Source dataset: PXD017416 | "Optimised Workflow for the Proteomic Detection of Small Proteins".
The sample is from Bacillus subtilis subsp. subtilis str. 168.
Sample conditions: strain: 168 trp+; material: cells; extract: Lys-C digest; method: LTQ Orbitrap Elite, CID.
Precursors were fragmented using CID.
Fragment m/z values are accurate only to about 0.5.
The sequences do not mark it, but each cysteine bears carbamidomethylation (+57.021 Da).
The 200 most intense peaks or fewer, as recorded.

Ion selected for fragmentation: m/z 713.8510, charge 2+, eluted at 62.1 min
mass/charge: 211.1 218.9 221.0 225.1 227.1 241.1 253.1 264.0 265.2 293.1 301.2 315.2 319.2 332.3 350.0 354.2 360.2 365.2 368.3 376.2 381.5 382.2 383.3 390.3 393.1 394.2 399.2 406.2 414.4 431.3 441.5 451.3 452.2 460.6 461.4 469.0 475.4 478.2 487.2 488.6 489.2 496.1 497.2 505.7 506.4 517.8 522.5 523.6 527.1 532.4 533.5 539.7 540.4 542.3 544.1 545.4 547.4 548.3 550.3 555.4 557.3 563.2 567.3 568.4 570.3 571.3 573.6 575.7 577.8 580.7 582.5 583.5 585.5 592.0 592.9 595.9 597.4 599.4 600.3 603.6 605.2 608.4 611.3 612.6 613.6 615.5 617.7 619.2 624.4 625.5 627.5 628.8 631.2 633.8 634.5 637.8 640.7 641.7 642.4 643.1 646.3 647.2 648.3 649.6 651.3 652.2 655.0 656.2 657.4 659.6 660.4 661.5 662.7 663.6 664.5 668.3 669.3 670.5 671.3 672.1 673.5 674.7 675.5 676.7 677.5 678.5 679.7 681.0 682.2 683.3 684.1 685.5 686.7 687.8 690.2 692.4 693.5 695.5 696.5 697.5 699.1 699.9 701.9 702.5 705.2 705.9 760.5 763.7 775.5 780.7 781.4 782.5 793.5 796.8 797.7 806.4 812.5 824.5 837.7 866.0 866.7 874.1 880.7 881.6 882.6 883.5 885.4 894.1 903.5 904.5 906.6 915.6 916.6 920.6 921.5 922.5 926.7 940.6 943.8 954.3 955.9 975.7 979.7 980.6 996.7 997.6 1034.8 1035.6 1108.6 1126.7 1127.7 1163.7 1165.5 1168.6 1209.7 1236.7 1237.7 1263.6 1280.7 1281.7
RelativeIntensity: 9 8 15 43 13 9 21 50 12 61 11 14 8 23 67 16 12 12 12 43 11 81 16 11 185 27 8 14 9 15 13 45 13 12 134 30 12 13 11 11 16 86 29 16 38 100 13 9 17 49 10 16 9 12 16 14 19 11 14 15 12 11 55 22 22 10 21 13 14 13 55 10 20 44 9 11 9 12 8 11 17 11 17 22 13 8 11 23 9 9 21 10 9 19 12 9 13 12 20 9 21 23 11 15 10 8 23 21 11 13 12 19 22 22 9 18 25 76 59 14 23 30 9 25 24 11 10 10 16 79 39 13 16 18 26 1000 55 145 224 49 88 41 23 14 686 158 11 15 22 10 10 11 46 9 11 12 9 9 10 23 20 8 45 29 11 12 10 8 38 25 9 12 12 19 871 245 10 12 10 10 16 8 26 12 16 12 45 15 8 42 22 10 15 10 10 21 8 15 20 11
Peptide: (+43.01)-GYEIPEYGRTAK
Conf.: 85%
Next best: another sequence or form [15%]
PTMs: carbamylation on the N-terminus; Calculated mass: 1425.6888 Da; Explained intensity: 35%; Backbone bonds with an ion: 6 of 11; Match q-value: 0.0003; Protein match: DNA gyrase subunit A (gyrA, P05653); Order not fixed by the main ion series: G1-Y2, P5-E6, G8-A11
Peaks accounted for: 532.4 -> y5; 695.5 -> y6; 921.5 -> y8; 461.4 -> y8²⁺; 517.8 -> y9²⁺; 264.0 -> b2; 393.1 -> b3; 506.4 -> b4; 1280.7 -> b11; 903.5 -> y8-H2O; 705.2 -> parent-H2O²⁺; 394.2 -> b3 iso1; 533.5 -> y5 iso1; 922.5 -> y8 iso1; 1281.7 -> b11 iso1